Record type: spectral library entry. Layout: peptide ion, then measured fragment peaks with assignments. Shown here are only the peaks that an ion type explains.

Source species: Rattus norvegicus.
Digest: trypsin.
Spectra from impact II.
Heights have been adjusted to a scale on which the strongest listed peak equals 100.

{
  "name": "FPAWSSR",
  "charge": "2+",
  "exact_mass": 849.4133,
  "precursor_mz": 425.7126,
  "mass_to_charge": [175.120, 349.185, 535.258, 606.297, 703.352],
  "rel_int": [24, 21, 81, 100, 70],
  "label": ["y1", "y3", "y4", "y5", "y6"]
}
Confidence in the match: secure, 98%

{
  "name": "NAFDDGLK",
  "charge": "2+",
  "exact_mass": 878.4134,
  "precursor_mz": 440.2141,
  "mass_to_charge": [168.077, 260.196, 288.083, 317.217, 547.275, 694.337],
  "rel_int": [20, 9, 21, 37, 100, 46],
  "label": ["b2-H2O", "y2", "internal DDG", "y3", "y5", "y6"]
}
Confidence in the match: secure, 99%

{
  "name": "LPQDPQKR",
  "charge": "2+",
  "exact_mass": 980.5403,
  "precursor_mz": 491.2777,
  "mass_to_charge": [175.119, 183.151, 211.147, 528.326, 643.359, 771.417, 868.462],
  "rel_int": [16, 18, 25, 100, 44, 30, 16],
  "label": ["y1", "a2", "b2", "y4", "y5", "y6", "y7"]
}
Confidence in the match: secure, 98%

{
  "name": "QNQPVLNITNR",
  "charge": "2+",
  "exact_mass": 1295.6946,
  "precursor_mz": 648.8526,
  "mass_to_charge": [225.098, 243.107, 354.142, 371.166, 373.184, 390.206, 451.185, 503.285, 527.798, 550.263, 617.326, 730.421, 926.539, 1168.644],
  "rel_int": [8, 16, 39, 7, 10, 7, 11, 13, 11, 15, 31, 28, 100, 20],
  "label": ["b2-H2O", "b2", "b3-NH3", "b3", "y3-NH3", "y3", "b4-NH3", "y4", "y9++", "b5-NH3", "y5", "y6", "y8", "y10"]
}
Confidence in the match: secure, 99%